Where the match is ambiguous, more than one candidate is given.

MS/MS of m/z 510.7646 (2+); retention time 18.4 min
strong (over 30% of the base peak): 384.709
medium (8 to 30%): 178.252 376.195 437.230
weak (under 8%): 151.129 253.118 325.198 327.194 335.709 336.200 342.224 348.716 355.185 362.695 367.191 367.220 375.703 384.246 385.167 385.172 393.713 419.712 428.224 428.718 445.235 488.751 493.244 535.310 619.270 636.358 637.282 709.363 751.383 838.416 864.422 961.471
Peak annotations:
y2+ +SF: 253.118
y6+: 637.282
y8+ +AR: 864.422
b3+ +RAR: 384.246
b6++ +PAT: 327.194
b7++ +D: 384.709
b8++ +S: 428.224
y6-H2O+: 619.270
b3-NH3+: 367.220
b5-NH3+: 535.310
b6-NH3+: 636.358
b7-NH3+: 751.383
b7-H2O++: 375.703
b7-NH3++: 376.195
b8-NH3+: 838.416
b8-NH3++: 419.712
internal-ARP: 325.198
internal-PATD: 385.172
Ranking:
#1 RARPATDSF: 90%
Chemical formula: C43H69N15O14
Monoisotopic mass: 1019.5148 Da
Precursor mass error: -0.2 ppm
Share of listed intensity explained: 66%
Bonds covered: 5 of 8
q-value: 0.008
Protein: Eukaryotic translation initiation factor 4B (EIF4B, P23588)
Position in protein: 200-208

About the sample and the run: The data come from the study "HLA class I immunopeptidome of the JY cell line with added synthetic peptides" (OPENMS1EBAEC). Source species: Homo sapiens. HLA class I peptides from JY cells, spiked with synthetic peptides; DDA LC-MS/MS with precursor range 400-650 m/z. Recorded for this sample: strain: JY cell line. Sample preparation did not include digestion with a protease. Spectra were acquired by CID fragmentation.